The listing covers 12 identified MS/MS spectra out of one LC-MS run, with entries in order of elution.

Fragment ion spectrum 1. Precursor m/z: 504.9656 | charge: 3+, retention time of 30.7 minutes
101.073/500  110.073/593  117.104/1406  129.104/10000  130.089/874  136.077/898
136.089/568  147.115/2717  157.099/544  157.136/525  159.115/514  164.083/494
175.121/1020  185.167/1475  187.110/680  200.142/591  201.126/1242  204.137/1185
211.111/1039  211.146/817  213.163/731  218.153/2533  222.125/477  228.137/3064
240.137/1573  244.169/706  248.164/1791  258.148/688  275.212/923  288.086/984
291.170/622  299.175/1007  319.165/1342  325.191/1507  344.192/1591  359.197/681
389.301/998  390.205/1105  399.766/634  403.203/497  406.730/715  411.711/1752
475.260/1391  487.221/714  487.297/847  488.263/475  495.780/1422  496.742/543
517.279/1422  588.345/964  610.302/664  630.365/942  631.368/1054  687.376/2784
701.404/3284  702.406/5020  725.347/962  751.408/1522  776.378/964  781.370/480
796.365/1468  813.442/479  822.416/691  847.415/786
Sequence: KIVDKEIPVENTK
Assignment confidence: 90%
Lower-ranked matches: none found
Explained peaks: y(1)-NH3+ at 130.089; y(1)+ at 147.115; y(2)+ at 248.164; y(6)++ at 344.192; y(6)+ at 687.376

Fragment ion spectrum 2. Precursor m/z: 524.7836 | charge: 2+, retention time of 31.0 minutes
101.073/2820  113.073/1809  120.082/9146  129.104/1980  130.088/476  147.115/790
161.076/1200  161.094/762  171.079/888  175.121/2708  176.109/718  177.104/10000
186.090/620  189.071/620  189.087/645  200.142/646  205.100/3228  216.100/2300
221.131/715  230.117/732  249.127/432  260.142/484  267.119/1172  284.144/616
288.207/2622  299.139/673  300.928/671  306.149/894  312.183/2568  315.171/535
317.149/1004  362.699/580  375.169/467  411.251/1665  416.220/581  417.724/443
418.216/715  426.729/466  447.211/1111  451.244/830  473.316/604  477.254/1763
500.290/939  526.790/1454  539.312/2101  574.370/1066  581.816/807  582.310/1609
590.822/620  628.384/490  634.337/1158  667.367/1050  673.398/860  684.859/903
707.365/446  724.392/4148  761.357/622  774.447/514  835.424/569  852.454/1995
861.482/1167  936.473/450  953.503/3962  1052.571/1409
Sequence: FGTDKPDLR
Assignment confidence: 99%
Lower-ranked matches: none found
Explained peaks: F immonium at 120.082; y(1)+ at 175.121; a(2)+ at 177.104; b(2)+ at 205.100; y(2)+ at 288.207; b(3)+ at 306.149; y(8)++ at 451.244; y(4)+ at 500.290; y(5)+ at 628.384; b(7)+ at 761.357
Looks chimeric with: GMSTAEVVQK (2+), giving y(1)+ at 147.115; b(2)+ at 189.071; y(4)+ at 473.316; y(6)+ at 673.398; y(7)+ at 774.447; y(8)+ at 861.482

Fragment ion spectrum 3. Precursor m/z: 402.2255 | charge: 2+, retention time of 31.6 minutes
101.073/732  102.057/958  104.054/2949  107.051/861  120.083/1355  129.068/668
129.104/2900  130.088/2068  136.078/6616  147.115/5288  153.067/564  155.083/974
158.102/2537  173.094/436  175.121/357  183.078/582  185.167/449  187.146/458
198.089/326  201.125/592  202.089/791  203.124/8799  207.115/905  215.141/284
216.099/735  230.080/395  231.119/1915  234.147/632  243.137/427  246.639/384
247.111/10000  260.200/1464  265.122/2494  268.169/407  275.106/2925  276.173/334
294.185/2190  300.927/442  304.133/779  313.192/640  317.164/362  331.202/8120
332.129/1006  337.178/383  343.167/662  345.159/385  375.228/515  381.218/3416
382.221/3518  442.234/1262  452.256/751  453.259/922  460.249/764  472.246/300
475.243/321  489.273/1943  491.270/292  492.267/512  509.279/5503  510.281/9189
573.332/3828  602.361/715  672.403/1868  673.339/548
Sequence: MVIEPSK
Assignment confidence: 99%
Lower-ranked matches: none found
Explained peaks: E immonium at 102.057; M immonium at 104.054; y(1)-H2O+ at 129.104; y(1)-NH3+ at 130.088; y(1)+ at 147.115; a(2)+ at 203.124; b(2)+ at 231.119; y(2)+ at 234.147; y(3)-H2O+ at 313.192; y(3)+ at 331.202; y(4)-H2O+ at 442.234; y(4)+ at 460.249; y(5)+ at 573.332; y(6)+ at 672.403

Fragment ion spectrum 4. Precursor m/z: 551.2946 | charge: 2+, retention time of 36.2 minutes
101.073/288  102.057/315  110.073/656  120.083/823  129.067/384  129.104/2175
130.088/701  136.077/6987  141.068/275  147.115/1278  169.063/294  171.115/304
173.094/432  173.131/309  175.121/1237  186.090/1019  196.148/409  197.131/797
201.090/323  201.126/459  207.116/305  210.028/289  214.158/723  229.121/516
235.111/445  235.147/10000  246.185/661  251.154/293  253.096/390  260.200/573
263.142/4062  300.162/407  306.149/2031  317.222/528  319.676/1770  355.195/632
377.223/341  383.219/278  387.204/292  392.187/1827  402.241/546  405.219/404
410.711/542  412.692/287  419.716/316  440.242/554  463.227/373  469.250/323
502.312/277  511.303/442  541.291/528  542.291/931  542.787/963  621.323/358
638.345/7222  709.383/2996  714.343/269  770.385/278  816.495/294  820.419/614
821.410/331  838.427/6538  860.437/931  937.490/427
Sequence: QISFDHNLK
Assignment confidence: 90%
Lower-ranked matches: none found
Explained peaks: a(1)+ at 101.073; H immonium at 110.073; F immonium at 120.083; y(1)-H2O+ at 129.104; y(1)-NH3+ at 130.088; y(1)+ at 147.115; a(2)+ at 214.158; y(2)+ at 260.200; y(6)++ at 387.204; b(7)-H2O++ at 412.692; y(4)+ at 511.303; precursor-H2O++ at 542.291; precursor-NH3++ at 542.787; y(7)+ at 860.437

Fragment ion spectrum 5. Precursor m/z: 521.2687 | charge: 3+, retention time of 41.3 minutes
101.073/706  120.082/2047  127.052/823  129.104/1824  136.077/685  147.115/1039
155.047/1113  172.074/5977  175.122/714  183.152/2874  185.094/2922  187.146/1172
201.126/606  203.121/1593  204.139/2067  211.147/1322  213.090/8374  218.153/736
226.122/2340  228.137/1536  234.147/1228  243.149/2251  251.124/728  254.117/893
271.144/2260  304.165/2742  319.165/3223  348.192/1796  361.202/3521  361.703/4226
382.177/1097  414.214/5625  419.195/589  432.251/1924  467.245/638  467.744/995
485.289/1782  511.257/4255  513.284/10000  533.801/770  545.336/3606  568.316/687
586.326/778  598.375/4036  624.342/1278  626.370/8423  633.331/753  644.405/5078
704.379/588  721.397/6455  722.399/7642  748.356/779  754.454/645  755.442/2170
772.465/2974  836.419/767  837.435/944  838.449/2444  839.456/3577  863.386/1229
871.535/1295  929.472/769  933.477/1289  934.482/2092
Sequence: NKLETIDDITDER
Assignment confidence: 90%
Lower-ranked matches: none found
Explained peaks: y(1)+ at 175.122; b(2)-NH3+ at 226.122; b(2)+ at 243.149; y(2)+ at 304.165; y(3)+ at 419.195; b(5)-H2O+ at 568.316; b(5)+ at 586.326; y(5)+ at 633.331; y(6)+ at 748.356; y(7)+ at 863.386; b(8)+ at 929.472
Looks chimeric with: RQEVLPDPIYNSK (3+), giving y(1)+ at 147.115; y(2)+ at 234.147; y(3)+ at 348.192; b(3)+ at 414.214; y(4)+ at 511.257; b(4)+ at 513.284; y(5)+ at 624.342; b(5)+ at 626.370; y(6)+ at 721.397; b(7)+ at 838.449; y(8)+ at 933.477

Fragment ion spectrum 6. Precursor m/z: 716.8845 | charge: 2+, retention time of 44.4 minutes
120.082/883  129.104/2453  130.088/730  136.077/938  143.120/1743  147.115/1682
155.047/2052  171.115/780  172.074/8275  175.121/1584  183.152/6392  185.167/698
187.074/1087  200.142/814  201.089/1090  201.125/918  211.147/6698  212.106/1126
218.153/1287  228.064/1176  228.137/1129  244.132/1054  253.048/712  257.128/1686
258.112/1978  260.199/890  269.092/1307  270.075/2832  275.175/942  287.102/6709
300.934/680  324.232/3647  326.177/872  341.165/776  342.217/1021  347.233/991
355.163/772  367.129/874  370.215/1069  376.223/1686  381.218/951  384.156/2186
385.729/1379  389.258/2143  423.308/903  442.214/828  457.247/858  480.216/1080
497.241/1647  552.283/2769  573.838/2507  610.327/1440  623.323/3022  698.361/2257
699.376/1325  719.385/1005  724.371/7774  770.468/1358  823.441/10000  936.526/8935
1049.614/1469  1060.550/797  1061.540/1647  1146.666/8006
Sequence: NGDPIIVTAGNYAK
Assignment confidence: 99%
Lower-ranked matches: none found
Explained peaks: y(1)-H2O+ at 129.104; y(1)-NH3+ at 130.088; Y immonium at 136.077; y(1)+ at 147.115; b(2)-NH3+ at 155.047; b(2)+ at 172.074; internal PI-CO at 183.152; y(2)-H2O+ at 200.142; y(2)-NH3+ at 201.125; internal PI at 211.147; y(2)+ at 218.153; b(3)-H2O+ at 269.092; b(3)-NH3+ at 270.075; b(3)+ at 287.102; internal PII at 324.232; internal DPI at 326.177; b(4)-NH3+ at 367.129; y(3)+ at 381.218; b(4)+ at 384.156; b(5)-NH3+ at 480.216; b(5)+ at 497.241; y(5)+ at 552.283; y(11)++ at 573.838; b(6)+ at 610.327; y(6)+ at 623.323; y(7)+ at 724.371; y(8)+ at 823.441; y(9)+ at 936.526; y(10)+ at 1049.614; y(11)+ at 1146.666

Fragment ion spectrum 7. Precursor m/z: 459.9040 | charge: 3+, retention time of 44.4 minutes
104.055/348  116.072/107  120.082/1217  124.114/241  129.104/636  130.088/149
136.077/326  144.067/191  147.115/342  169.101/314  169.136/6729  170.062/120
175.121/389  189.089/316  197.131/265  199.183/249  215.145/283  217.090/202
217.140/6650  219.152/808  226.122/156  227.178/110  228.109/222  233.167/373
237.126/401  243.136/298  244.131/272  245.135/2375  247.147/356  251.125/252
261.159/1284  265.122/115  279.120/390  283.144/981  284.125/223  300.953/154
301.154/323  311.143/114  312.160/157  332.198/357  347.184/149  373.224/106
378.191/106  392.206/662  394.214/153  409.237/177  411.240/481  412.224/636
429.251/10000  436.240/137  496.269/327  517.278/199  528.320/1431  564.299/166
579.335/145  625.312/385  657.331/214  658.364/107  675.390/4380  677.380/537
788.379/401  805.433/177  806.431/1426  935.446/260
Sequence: DTIIFYESPHR
Assignment confidence: 90%
Lower-ranked matches: none found
Explained peaks: F immonium at 120.082; Y immonium at 136.077; y(1)+ at 175.121; a(2)+ at 189.089; b(3)-H2O+ at 312.160; y(3)-NH3+ at 392.206; y(3)+ at 409.237; y(4)+ at 496.269; y(5)+ at 625.312; y(6)+ at 788.379; y(7)+ at 935.446
Looks chimeric with: LMFVPANK (2+), giving y(1)+ at 147.115; b(2)+ at 245.135; y(2)+ at 261.159; y(3)+ at 332.198; y(4)+ at 429.251; y(5)+ at 528.320; y(6)+ at 675.390; y(7)+ at 806.431

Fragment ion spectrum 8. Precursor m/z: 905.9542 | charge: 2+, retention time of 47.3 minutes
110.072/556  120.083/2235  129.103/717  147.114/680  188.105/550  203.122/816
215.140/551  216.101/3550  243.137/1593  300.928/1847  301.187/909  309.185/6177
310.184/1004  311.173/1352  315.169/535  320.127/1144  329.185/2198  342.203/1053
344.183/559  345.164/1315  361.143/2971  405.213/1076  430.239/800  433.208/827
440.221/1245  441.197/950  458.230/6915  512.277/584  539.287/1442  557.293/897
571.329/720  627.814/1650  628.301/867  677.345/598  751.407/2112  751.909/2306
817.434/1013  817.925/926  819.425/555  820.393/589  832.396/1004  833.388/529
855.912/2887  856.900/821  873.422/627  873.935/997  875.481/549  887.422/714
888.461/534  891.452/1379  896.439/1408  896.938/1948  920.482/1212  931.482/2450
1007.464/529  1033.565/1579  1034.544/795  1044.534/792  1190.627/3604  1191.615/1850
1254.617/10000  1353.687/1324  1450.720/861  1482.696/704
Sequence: NTLEVPSYAM[+15.9949]AEQITK
Assignment confidence: 90%
Lower-ranked matches: none found
Explained peaks: y(1)-H2O+ at 129.103; y(1)+ at 147.114; a(2)+ at 188.105; b(2)+ at 216.101; a(3)+ at 301.187; b(3)-H2O+ at 311.173; b(3)+ at 329.185; internal LEV at 342.203; internal TLE at 344.183; b(4)-H2O+ at 440.221; b(4)-NH3+ at 441.197; b(4)+ at 458.230; b(5)-H2O+ at 539.287; b(5)+ at 557.293; y(11)++ at 627.814; y(12)++ at 677.345; b(8)-NH3+ at 887.422; y(11)+ at 1254.617; y(12)+ at 1353.687

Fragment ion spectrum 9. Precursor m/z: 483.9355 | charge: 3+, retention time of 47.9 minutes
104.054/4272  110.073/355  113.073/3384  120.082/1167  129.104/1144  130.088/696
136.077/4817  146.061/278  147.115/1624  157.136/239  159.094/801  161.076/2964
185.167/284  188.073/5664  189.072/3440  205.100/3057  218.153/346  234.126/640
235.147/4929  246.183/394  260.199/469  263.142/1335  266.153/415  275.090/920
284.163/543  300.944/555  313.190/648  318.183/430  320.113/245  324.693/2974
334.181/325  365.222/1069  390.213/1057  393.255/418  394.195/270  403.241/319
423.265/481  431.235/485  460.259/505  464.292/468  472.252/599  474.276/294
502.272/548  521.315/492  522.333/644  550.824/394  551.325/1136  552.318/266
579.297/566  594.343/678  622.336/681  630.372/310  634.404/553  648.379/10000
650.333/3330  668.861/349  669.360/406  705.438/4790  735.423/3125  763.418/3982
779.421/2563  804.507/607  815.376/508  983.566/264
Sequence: ITDHSGGFIVYIK
Assignment confidence: 90%
Lower-ranked matches: none found
Explained peaks: H immonium at 110.073; F immonium at 120.082; y(1)-H2O+ at 129.104; y(1)-NH3+ at 130.088; Y immonium at 136.077; y(1)+ at 147.115; y(2)+ at 260.199; y(3)+ at 423.265; y(4)+ at 522.333; y(12)++ at 668.861; y(12)++ iso1 at 669.360; b(8)+ at 815.376; y(9)+ at 983.566
Looks chimeric with: YVAIQFVK (2+), giving y(2)+ at 246.183; b(2)+ at 263.142; b(3)+ at 334.181; y(3)+ at 393.255; y(4)+ at 521.315; y(6)+ at 705.438; y(7)+ at 804.507

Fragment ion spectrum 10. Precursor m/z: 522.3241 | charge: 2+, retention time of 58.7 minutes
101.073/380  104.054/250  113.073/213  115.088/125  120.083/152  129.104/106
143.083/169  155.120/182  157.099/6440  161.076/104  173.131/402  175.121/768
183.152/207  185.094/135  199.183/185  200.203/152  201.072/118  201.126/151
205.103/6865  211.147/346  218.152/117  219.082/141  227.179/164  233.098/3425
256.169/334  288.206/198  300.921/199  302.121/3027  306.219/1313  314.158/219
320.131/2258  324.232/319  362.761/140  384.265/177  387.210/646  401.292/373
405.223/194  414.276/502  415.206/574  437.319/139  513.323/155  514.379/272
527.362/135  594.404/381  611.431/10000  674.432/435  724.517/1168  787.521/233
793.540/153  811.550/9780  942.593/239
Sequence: TMSLPILLR
Assignment confidence: 99%
Lower-ranked matches: none found
Explained peaks: M immonium at 104.054; internal SL-CO at 173.131; y(1)+ at 175.121; internal LP-CO at 183.152; internal IL-CO at 199.183; internal MS-H2O at 201.072; internal SL at 201.126; a(2)+ at 205.103; internal LP at 211.147; internal MS at 219.082; internal IL at 227.179; b(2)+ at 233.098; y(2)+ at 288.206; b(3)-H2O+ at 302.121; y(5)++ at 306.219; b(3)+ at 320.131; internal LPI at 324.232; y(6)++ at 362.761; y(3)-NH3+ at 384.265; y(3)+ at 401.292; b(4)-H2O+ at 415.206; internal LPIL at 437.319; precursor-H2O++ at 513.323; y(4)+ at 514.379; y(5)-NH3+ at 594.404; y(5)+ at 611.431; y(6)+ at 724.517; y(7)-H2O+ at 793.540; y(7)+ at 811.550; y(8)+ at 942.593

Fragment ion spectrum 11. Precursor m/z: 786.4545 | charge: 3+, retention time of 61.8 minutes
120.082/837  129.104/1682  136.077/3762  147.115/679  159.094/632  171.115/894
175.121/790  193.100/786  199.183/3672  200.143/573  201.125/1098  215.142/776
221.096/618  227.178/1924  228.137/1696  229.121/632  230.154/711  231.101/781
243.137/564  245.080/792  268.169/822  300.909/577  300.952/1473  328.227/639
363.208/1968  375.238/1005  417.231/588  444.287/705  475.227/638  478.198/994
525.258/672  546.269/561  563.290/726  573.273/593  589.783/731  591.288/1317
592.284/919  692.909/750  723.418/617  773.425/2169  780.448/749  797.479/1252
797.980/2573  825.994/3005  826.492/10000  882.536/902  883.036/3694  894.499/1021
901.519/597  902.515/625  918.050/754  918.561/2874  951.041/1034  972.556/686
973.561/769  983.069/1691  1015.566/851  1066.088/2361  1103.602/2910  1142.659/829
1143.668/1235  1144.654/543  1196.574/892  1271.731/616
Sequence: LLTELNDIITKPVADAYAQLR
Assignment confidence: 90%
Lower-ranked matches: none found
Explained peaks: Y immonium at 136.077; y(1)+ at 175.121; a(2)+ at 199.183; b(2)+ at 227.178; internal PVA at 268.169; b(3)+ at 328.227; y(13)++ at 723.418; precursor-H2O+++ at 780.448; y(16)++ at 894.499; y(17)++ at 951.041; y(18)++ at 1015.566; y(19)++ at 1066.088; y(10)+ at 1103.602
Looks chimeric with: LGGYEAIGPILQGLAKPVSDLSR (3+), giving b(2)+ at 171.115; b(3)+ at 228.137; y(3)+ at 375.238; b(6)+ at 591.288; y(7)+ at 773.425; y(8)+ at 901.519; y(9)+ at 972.556

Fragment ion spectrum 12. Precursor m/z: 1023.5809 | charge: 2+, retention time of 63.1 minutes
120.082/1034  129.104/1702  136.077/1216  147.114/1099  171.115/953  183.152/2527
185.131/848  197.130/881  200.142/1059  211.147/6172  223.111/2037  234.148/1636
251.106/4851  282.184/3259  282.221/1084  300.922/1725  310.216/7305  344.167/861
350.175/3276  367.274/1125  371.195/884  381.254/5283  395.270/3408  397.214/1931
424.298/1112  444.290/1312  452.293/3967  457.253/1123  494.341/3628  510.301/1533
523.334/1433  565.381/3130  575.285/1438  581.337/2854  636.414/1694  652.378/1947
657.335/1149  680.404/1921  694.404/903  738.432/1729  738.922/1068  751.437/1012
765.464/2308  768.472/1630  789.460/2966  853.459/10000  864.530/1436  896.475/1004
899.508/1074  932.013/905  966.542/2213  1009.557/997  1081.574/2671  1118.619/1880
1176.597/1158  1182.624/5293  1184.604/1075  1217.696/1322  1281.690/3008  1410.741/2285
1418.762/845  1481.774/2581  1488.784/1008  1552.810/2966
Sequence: ALPLVAAEVTDIPVM[+15.9949]LYSK
Assignment confidence: 99%
Lower-ranked matches: none found
Explained peaks: y(1)-H2O+ at 129.104; Y immonium at 136.077; y(1)+ at 147.114; internal VA at 171.115; internal LP-CO at 183.152; b(2)+ at 185.131; internal PV at 197.130; internal LP at 211.147; internal YS-CO at 223.111; y(2)+ at 234.148; internal YS at 251.106; b(3)+ at 282.184; internal PLV at 310.216; internal PVM[+15.9949] at 344.167; a(4)+ at 367.274; internal VAAE at 371.195; internal PLVA at 381.254; b(4)+ at 395.270; y(3)+ at 397.214; internal PLVAA at 452.293; internal IPVM[+15.9949] at 457.253; b(5)+ at 494.341; y(4)+ at 510.301; b(6)+ at 565.381; internal PLVAAE at 581.337; b(7)+ at 636.414; y(5)+ at 657.335; b(8)+ at 765.464; y(7)-CH4SO+ at 789.460; y(7)+ at 853.459; b(9)+ at 864.530; y(8)+ at 966.542; y(9)+ at 1081.574; y(10)-CH4SO+ at 1118.619; y(10)+ at 1182.624; y(11)-CH4SO+ at 1217.696; y(11)+ at 1281.690; y(12)+ at 1410.741; y(13)+ at 1481.774; y(14)+ at 1552.810

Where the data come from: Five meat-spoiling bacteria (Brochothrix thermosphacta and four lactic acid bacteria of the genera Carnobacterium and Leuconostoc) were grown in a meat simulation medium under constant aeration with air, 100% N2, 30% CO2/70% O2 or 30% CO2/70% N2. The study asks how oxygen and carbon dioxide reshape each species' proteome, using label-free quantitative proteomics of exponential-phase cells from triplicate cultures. Conditions of this sample: material: bacterial cells; medium: meat simulation medium; time: exponential growth phase. Peptides were generated by digestion with trypsin. Acquired on Q Exactive HF-X with HCD.